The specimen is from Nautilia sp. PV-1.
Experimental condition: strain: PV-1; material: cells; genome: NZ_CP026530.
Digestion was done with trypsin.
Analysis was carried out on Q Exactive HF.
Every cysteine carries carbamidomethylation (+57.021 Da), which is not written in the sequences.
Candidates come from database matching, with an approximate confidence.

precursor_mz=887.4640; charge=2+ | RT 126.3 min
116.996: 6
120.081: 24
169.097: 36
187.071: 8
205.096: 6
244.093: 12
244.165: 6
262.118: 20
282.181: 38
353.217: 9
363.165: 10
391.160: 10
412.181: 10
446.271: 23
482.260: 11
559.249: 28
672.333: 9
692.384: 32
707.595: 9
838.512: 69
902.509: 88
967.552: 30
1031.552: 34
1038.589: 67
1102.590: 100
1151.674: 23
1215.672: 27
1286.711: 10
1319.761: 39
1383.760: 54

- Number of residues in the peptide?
  17 amino acid residues.

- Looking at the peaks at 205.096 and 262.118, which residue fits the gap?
  Gap of 57.022 observed, consistent with residue mass 57.021 for glycine (G).

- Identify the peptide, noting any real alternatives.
  FGGEPAIAEPM(ox)LVGITR, 99%

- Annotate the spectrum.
    120.081 imm(F)
  169.097 internal PA
  187.071 internal GE
  205.096 b2
  244.093 internal GGE
  262.118 b3
  282.181 internal PAI
  353.217 internal PAIA
  363.165 a4
  391.160 b4
  446.271 y4
  482.260 internal PAIAE
  559.249 b6
  672.333 b7
  692.384 y13 2+
  838.512 y8-CH4SO
  902.509 y8
  967.552 y9-CH4SO
  1031.552 y9
  1038.589 y10-CH4SO
  1102.590 y10
  1151.674 y11-CH4SO
  1215.672 y11
  1286.711 y12
  1319.761 y13-CH4SO
  1383.760 y13

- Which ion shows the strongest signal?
  At m/z 1102.590: y10, corresponding to the last 10 residues (AEPMLVGITR), charge 1+.

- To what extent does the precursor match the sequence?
  The m/z should be 887.4638 in theory, so the error is +0.2 ppm.

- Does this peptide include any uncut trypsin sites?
  Count: 0.

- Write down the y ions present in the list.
  y4, y8, y9, y10, y11, y12 and y13.